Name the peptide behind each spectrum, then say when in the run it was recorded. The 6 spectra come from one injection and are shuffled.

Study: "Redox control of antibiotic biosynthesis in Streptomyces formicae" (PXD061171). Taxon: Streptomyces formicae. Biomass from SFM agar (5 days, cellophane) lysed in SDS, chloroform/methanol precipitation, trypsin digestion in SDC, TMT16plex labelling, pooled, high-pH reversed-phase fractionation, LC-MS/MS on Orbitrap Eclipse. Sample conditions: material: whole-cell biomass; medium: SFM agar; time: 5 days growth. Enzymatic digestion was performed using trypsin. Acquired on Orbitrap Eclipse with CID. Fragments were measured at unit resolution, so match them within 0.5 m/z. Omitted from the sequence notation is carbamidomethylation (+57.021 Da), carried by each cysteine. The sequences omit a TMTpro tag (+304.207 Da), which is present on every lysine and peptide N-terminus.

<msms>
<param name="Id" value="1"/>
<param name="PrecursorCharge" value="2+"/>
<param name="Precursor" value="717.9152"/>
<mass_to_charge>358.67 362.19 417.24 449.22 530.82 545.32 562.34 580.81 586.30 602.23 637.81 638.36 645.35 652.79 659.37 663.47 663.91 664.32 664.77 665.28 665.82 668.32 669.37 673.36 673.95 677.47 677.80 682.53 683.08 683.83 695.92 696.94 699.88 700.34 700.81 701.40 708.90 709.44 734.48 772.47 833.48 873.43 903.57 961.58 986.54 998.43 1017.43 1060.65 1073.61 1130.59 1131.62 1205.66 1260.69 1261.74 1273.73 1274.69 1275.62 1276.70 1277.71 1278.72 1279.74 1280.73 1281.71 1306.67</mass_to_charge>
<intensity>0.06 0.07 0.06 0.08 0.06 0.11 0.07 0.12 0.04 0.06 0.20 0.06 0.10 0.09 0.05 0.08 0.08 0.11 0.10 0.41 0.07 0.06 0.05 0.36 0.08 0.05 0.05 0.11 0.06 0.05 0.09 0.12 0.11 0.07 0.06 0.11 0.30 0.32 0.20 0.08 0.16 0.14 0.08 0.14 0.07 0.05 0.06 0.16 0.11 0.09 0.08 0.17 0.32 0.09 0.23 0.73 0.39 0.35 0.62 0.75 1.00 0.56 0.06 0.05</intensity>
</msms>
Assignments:
602.23  y5
701.40  y6
772.47  y7
873.43  y8
986.54  y9
1073.61  y10
362.19  b1
449.22  b2
562.34  b3
663.47  b4
734.48  b5
833.48  b6
961.58  b7
1060.65  b8
1260.69  b10
545.32  b3-NH3
645.35  b4-H2O
708.90  p-H2O++
1261.74  b10 M+1
Call: GSLTAVQVAER, 0.99
Retention time: 57.2 min

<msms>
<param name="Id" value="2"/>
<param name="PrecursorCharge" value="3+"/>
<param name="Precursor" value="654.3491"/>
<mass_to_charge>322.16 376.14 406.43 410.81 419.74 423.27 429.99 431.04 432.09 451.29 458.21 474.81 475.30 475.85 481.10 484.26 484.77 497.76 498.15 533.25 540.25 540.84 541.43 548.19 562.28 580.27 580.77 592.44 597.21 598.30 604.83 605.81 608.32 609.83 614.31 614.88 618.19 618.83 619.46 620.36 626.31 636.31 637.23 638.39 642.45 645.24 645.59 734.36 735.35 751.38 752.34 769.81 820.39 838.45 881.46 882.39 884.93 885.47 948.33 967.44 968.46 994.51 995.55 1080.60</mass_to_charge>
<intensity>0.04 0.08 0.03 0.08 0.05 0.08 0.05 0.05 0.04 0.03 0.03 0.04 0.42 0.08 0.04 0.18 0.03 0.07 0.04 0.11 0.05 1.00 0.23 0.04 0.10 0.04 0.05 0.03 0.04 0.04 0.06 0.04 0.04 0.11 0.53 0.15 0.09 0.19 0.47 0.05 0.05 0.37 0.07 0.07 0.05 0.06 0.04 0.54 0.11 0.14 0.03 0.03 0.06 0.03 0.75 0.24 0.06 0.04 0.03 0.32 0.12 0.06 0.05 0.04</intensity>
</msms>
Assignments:
322.16  y2
423.27  y3
619.46  y5
734.36  y6
881.46  y7
994.51  y8
497.76  y8++
562.28  y9++
751.38  b4
376.14  b4++
838.45  b5
967.44  b6
484.26  b6++
1080.60  b7
540.84  b7++
614.31  b8++
735.35  y6 M+1
752.34  b4 M+1
882.39  y7 M+1
968.46  b6 M+1
Call: FDALSELFDPVTFR, 0.99
Retention time: 110.0 min

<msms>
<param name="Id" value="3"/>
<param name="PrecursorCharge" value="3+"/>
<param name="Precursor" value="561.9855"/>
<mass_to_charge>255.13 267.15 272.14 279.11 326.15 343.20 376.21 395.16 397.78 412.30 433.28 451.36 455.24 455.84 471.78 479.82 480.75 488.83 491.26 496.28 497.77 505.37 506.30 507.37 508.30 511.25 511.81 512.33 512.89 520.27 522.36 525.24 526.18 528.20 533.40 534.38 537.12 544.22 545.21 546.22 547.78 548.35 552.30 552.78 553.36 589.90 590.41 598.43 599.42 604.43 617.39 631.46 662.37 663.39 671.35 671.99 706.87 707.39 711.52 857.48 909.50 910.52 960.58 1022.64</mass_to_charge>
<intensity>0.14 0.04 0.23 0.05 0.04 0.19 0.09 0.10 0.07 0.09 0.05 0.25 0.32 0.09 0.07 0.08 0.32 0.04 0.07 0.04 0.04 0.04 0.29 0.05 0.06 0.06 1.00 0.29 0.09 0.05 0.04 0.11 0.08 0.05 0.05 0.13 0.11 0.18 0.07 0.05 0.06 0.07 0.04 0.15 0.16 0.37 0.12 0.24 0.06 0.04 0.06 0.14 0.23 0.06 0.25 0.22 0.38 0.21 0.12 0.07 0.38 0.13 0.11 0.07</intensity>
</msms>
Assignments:
272.14  y2
343.20  y3
506.30  y4
662.37  y6
598.43  y11++
631.46  b4
909.50  b6
455.24  b6++
1022.64  b7
511.81  b7++
589.90  b9++
671.35  b10++
706.87  b11++
255.13  y2-NH3
326.15  y3-NH3
552.30  b8-H2O++
507.37  y4 M+1
663.39  y6 M+1
910.52  b6 M+1
Call: IAAAYDLVGYAPR, 0.99
Retention time: 84.8 min

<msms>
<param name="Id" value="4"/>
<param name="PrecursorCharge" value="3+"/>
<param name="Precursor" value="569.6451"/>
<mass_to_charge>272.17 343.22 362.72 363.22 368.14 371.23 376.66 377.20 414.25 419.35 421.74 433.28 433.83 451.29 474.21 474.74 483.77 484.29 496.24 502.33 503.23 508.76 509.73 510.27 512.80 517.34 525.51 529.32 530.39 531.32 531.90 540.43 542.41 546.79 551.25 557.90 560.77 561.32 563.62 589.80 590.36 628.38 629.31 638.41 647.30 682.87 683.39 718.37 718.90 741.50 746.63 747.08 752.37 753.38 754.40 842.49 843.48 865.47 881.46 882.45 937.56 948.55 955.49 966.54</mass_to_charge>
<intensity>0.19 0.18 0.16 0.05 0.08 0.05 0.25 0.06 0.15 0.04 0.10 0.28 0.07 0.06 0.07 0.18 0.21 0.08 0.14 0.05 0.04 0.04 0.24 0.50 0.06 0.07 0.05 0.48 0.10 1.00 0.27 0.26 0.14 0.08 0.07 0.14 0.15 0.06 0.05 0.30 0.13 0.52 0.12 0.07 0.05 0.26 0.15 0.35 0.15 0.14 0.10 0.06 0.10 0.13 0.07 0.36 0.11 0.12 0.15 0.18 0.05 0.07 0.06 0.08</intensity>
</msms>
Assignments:
272.17  y2
343.22  y3
414.25  y4
529.32  y5
741.50  y7
371.23  y7++
842.49  y8
421.74  y8++
955.49  y9
752.37  b3
865.47  b4
966.54  b5
540.43  b6++
589.80  b7++
647.30  b8++
682.87  b9++
718.37  b10++
937.56  y9-H2O
948.55  b5-H2O
531.32  b6-H2O++
638.41  b8-H2O++
628.38  y6 or y11++
530.39  y5 M+1
843.48  y8 M+1
Call: M(+15.99)NWLTIVDAAPR, 0.98
Retention time: 88.5 min

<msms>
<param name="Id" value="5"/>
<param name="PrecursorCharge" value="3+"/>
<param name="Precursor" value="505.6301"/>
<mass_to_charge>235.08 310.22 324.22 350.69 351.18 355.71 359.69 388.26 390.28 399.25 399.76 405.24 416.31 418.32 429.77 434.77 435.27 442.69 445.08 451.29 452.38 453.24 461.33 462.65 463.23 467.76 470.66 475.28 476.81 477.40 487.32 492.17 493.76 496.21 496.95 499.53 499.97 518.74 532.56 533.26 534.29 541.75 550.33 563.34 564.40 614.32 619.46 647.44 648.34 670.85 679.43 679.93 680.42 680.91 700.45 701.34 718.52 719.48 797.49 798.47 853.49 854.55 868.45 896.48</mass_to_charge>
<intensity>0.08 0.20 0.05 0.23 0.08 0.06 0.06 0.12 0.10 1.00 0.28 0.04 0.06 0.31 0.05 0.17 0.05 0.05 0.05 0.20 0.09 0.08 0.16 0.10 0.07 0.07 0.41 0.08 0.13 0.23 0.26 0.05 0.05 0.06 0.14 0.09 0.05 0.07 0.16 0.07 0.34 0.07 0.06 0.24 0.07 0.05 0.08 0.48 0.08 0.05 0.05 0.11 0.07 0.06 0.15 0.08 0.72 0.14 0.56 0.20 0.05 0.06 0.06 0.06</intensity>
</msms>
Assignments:
416.31  y3
563.34  y4
700.45  y5
350.69  y5++
797.49  y6
868.45  y7
434.77  y7++
534.29  b3
647.44  b4
718.52  b5
476.81  b7++
550.33  b8++
614.32  b9++
670.85  b10++
619.46  a4
564.40  y4 M+1
648.34  b4 M+1
701.34  y5 M+1
719.48  b5 M+1
798.47  y6 M+1
Call: TAGIAPHFQLR, 0.99
Retention time: 64.6 min

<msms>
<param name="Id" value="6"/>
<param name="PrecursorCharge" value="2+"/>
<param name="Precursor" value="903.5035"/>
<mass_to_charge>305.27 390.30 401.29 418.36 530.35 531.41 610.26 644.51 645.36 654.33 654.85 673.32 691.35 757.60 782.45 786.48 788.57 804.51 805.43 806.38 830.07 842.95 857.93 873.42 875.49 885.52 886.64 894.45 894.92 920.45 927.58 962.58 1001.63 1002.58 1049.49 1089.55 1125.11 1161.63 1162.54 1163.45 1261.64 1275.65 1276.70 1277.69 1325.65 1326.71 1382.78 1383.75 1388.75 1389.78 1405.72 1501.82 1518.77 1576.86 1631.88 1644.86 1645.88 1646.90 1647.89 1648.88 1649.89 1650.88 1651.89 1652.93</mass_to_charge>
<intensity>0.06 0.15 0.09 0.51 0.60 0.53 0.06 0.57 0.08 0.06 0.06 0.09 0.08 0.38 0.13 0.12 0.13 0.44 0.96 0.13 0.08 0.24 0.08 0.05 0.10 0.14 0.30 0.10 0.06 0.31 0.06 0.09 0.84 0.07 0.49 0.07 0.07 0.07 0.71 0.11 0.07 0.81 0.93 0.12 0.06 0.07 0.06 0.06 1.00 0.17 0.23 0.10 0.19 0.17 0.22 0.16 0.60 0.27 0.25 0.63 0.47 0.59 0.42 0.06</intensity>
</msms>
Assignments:
401.29  y3
530.35  y4
645.36  y5
805.43  y6
920.45  y7
1049.49  y8
1162.54  y9
1275.65  y10
1388.75  y11
418.36  b1
644.51  b3
757.60  b4
886.64  b5
1001.63  b6
1161.63  b7
1276.70  b8
1405.72  b9
1518.77  b10
1631.88  b11
1501.82  b10-NH3
390.30  a1
894.45  p-H2O++
806.38  y6 M+1
1002.58  b6 M+1
1163.45  y9 M+1
1277.69  b8 M+1
1389.78  y11 M+1
Call: LLLLEDCDELIR, 0.99
Retention time: 97.2 min